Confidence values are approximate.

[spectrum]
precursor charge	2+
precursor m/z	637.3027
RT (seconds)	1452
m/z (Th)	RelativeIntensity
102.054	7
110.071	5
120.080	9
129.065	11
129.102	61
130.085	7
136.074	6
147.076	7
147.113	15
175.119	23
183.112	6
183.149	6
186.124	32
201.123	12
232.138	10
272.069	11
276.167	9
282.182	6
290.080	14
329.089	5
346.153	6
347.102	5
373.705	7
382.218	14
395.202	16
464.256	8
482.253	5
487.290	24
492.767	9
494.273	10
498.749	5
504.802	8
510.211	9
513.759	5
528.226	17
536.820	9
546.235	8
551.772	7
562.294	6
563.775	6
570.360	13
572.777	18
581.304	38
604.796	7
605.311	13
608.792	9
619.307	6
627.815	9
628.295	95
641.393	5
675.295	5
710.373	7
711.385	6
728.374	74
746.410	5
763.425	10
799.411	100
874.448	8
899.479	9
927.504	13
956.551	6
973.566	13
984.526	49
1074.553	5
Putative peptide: EC(+57.02)GKAFSVYGR 0.99
Monoisotopic mass: 1272.5921 Da
Error: -1.0 ppm
Intensity explained: 61%
Bonds covered: 10 of 10
Observed mass: 1272.591 Da
Residues whose order the peaks leave open: none
Peaks accounted for: 102.054 a1; 120.080 Imm-F; 136.074 Imm-Y; 175.119 y1; 186.124 internal GK; 232.138 y2; 272.069 b2-H2O; 290.080 b2; 329.089 b3-H2O; 346.153 internal C(+57.02)GK; 347.102 b3; 395.202 y3; 464.256 y8^2; 492.767 y9^2; 494.273 y4; 528.226 b5-H2O; 546.235 b5; 563.775 y10-H2O^2; 572.777 y10^2; 581.304 y5; 628.295 precursor-H2O^2; 675.295 b6-H2O; 728.374 y6; 799.411 y7; 927.504 y8; 984.526 y9

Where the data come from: Conditions of this sample: run type: standard. Fragmentation type: HCD. The sample consists of synthetic peptides.